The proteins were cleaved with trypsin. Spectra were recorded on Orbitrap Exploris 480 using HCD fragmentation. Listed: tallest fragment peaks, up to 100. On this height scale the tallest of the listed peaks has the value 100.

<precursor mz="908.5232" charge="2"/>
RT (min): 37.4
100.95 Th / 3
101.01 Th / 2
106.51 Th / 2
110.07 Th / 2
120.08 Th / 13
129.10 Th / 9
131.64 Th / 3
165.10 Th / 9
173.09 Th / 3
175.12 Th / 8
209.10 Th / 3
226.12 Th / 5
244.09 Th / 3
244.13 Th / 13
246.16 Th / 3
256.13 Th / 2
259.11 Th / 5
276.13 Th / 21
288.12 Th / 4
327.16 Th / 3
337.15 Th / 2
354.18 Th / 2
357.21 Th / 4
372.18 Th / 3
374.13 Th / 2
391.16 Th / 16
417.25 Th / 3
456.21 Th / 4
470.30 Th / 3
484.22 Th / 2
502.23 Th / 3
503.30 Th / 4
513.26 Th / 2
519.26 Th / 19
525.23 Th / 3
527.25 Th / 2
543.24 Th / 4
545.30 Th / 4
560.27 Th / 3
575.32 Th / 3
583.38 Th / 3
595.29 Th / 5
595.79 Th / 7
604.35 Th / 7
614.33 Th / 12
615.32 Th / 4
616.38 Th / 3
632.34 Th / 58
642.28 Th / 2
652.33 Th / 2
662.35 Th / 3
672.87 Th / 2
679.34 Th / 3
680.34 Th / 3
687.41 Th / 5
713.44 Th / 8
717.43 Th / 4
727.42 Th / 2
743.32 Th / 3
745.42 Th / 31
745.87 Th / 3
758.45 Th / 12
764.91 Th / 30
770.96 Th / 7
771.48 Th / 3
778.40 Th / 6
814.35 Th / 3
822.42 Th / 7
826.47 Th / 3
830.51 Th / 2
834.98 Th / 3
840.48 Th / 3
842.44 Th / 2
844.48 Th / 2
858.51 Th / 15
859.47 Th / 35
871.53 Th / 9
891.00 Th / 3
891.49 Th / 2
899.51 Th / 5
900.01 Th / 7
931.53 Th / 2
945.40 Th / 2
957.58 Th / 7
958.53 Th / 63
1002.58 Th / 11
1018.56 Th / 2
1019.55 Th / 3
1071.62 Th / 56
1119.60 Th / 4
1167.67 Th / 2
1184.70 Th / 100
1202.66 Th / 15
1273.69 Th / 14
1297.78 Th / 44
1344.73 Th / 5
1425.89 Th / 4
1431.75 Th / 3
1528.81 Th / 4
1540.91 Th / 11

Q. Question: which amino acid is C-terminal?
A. Arginine, i.e. R.

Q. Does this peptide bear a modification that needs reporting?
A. No, nothing to report.

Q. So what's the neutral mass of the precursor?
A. 1815.032 Da, i.e. (m/z − 1.00728) × 2.

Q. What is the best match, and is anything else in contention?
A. FQDKILIVNLSQLER [very strong, 99%]

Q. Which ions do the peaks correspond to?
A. 120.08 [imm(F)]; 175.12 [y1]; 244.09 [int QD]; 244.13 [int DK]; 259.11 [b2-NH3]; 276.13 [b2]; 357.21 [int DKI]; 374.13 [b3-NH3]; 391.16 [b3]; 417.25 [y3]; 470.30 [int DKIL]; 502.23 [b4-NH3]; 519.26 [b4]; 545.30 [y4]; 604.35 [a5]; 614.33 [b5-H2O]; 632.34 [b5]; 713.44 [y12++]; 717.43 [a6]; 727.42 [b6-H2O]; 745.42 [b6]; 770.96 [y13++]; 826.47 [y14-NH3++]; 830.51 [a7]; 834.98 [y14++]; 842.44 [y7-NH3]; 858.51 [b7]; 859.47 [y7]; 900.01 [parent-NH3++]; 957.58 [b8]; 958.53 [y8]; 1071.62 [b9]; 1167.67 [b10-NH3]; 1184.70 [b10]; 1297.78 [y11]; 1425.89 [y12]; 1540.91 [y13]
Apparently also in the isolation window: TADPSAAEAMIAAIKEAR (2+), giving 173.09 [b2]; 246.16 [y2]; 288.12 [b3]; 503.30 [y4]; 543.24 [b6]; 687.41 [y6]; 743.32 [b8]; 758.45 [y7]; 871.53 [y8]; 945.40 [b10]; 1002.58 [y9]; 1202.66 [y11]; 1273.69 [y12]; 1344.73 [y13]; 1431.75 [y14]; 1528.81 [y15]